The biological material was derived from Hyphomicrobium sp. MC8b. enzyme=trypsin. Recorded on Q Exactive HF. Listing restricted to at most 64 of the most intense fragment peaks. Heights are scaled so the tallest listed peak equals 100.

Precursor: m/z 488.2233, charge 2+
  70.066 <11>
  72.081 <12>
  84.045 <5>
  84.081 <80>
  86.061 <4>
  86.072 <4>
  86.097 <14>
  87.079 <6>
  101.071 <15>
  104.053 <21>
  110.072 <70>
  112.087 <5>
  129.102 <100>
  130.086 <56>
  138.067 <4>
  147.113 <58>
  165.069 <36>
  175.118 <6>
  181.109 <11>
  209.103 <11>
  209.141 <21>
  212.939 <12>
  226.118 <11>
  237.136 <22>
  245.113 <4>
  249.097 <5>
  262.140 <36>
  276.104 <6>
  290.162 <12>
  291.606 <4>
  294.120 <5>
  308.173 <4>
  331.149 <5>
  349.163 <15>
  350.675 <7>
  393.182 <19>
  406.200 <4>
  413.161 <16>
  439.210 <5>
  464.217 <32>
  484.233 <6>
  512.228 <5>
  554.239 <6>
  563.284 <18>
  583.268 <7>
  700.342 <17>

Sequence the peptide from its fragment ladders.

The 2+ precursor at m/z 488.2233 corresponds to a neutral mass of 974.432 Da.

y ions read from the C-terminal end; the starting point is water plus a proton (19.018):
y1 147.113: +128.095 = K
y2 262.140: +115.027 = D
y3 393.182: +131.042 = M
y4 464.217: +71.035 = A
y5 563.284: +99.067 = V
y6 700.342: +137.058 = H
The last y ion falls 275.10 short of MH+, which corresponds to possibly M(+15.99) + Q (order not shown)

b series, read from the N-terminus, beginning at a proton (1.007):
b2 276.104: +275.097 = possibly M(+15.99) + Q (order not shown)
b3 413.161: +137.057 = H
b4 512.228: +99.067 = V
b5 583.268: +71.040 = A
Whole peptide (MH+, less water) minus the last b ion: 374.16 = a gap that this step does not resolve

Result: [275.097 Da]HVAMDK, incomplete where a mass is shown.

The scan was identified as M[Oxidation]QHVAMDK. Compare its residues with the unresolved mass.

275.097 = M[Oxidation]Q (calculated 275.094)
Calculated mass 974.431 Da; observed 974.432 Da.

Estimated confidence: 99%
Peak assignments:
m/z 147.11: y_1 +K
m/z 262.14: y_2 +D
m/z 393.18: y_3 +M
m/z 464.22: y_4 +A
m/z 563.28: y_5 +V
m/z 700.34: y_6 +H
m/z 350.68: y_6^2
m/z 276.10: b_2 +M[Oxidation]Q
m/z 413.16: b_3 +H
m/z 512.23: b_4 +V
m/z 583.27: b_5 +A
m/z 129.10: y_1-18
m/z 130.09: y_1-17
m/z 245.11: y_2-17
m/z 349.16: b_3-64
m/z 484.23: a_4
m/z 209.14: internal HV-28
m/z 237.14: internal HV
m/z 308.17: internal HVA
m/z 439.21: internal HVAM
m/z 72.08: immonium V
m/z 84.05: immonium Q-17
m/z 84.08: immonium K-17
m/z 101.07: immonium Q
m/z 104.05: immonium M
m/z 110.07: immonium H